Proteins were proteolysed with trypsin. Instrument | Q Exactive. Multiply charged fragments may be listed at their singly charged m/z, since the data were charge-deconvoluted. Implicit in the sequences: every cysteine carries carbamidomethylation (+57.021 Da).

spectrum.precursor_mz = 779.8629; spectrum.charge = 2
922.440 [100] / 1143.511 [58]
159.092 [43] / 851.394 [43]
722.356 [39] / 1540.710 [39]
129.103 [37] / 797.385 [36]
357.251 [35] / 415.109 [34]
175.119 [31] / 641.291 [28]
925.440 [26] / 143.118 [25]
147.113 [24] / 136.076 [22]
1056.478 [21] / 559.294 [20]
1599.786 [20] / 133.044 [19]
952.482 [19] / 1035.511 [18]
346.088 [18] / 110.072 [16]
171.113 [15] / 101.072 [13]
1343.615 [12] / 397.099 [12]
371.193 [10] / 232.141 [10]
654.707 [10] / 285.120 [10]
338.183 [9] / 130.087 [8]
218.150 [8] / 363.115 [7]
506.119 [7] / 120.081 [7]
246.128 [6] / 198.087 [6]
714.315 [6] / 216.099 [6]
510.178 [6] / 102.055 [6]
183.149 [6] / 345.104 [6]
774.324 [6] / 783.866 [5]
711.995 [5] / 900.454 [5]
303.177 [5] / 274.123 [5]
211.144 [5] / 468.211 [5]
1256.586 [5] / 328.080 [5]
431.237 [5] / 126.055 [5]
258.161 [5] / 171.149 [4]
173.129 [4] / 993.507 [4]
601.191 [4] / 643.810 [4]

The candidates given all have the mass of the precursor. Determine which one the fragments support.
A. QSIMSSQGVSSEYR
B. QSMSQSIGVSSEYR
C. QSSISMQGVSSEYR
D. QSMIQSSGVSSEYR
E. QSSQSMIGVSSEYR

Final answer: C, QSSISMQGVSSEYR.

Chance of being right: 0.99
Peak annotations:
- a1, 101.072
- imm E, 102.055
- imm Y, 136.076
- y1, 175.119
- b2-H2O, 198.087
- b2, 216.099
- b3-H2O, 285.120
- y2, 338.183
- y5, 641.291
- y6-H2O, 722.356
- y7, 797.385
- y8, 925.440
- y9, 1056.478
- y10, 1143.511
- y11, 1256.586
- y12, 1343.615